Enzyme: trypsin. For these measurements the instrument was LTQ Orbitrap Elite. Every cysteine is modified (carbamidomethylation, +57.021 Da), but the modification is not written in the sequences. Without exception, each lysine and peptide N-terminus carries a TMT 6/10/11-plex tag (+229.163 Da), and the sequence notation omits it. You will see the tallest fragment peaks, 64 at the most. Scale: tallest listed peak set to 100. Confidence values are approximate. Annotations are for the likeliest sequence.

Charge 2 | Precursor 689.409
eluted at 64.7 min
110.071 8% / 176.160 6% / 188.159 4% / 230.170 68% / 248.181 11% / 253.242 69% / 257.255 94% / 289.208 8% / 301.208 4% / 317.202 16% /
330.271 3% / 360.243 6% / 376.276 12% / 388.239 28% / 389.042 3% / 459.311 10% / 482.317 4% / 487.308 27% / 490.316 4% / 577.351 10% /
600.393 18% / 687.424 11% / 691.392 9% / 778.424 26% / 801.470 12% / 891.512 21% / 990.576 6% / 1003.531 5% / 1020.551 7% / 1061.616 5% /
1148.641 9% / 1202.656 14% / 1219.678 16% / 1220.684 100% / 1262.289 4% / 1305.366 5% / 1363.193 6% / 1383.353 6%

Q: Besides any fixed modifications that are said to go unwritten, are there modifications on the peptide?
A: No, there is none to report.

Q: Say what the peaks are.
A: y1 (376.276) | y2 (490.316) | y3 (577.351) | y4 (691.392) | y5 (778.424) | y6 (891.512) | y7 (990.576) | y8 (1061.616) | b1 (317.202) | b2 (388.239) | b3 (487.308) | b4 (600.393) | b5 (687.424) | b6 (801.470) | a1 (289.208) | a2 (360.243) | a3 (459.311) | tag ion (230.170)

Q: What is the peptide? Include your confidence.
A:
* SAVLSNSNK | 0.99